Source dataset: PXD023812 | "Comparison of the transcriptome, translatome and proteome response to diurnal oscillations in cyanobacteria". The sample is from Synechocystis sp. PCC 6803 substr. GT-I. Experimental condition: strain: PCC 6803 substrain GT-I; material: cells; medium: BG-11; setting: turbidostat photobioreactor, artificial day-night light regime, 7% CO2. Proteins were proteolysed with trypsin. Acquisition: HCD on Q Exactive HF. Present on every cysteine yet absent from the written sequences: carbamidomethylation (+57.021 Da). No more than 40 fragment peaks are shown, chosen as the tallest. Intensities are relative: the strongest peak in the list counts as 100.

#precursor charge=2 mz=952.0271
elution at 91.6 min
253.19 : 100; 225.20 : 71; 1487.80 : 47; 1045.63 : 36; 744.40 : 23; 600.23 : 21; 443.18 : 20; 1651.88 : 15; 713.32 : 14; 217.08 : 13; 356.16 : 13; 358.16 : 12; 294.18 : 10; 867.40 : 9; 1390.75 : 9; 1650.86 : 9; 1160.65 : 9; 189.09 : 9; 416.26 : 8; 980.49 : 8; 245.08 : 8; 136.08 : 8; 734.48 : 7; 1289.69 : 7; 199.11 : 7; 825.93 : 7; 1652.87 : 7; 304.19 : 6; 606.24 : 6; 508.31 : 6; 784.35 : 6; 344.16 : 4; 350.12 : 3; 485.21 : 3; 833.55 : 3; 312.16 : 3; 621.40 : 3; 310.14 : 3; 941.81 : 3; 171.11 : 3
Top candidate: (+26)-ILYPTEDPDVLLTIFK
Reliability: highly likely, 85%
Theoretical neutral mass: 1902.0390 Da
Matched intensity: 74%
Bond coverage: 10 of 15
Protein match: Phosphoribosylaminoimidazole-succinocarboxamide synthase (purC, P73471)
Residues: 27-42
Stretches of unproven order: I1-L2, P8-D9, T13-I14, F15-K16
Fragment assignments: b2 (253.19), a2 (225.20), y13 (1487.80), y9 (1045.63), y13(2+) (744.40), int PTED (443.18), int ED-CO (217.08), y2 (294.18), y12 (1390.75), y14 (1650.86), y10 (1160.65), b3 (416.26), int ED (245.08), Y immonium (136.08), y6 (734.48), y11 (1289.69), int PT (199.11), y14(2+) (825.93), y4 (508.31), y7 (833.55), int PDV (312.16), int PT-CO (171.11)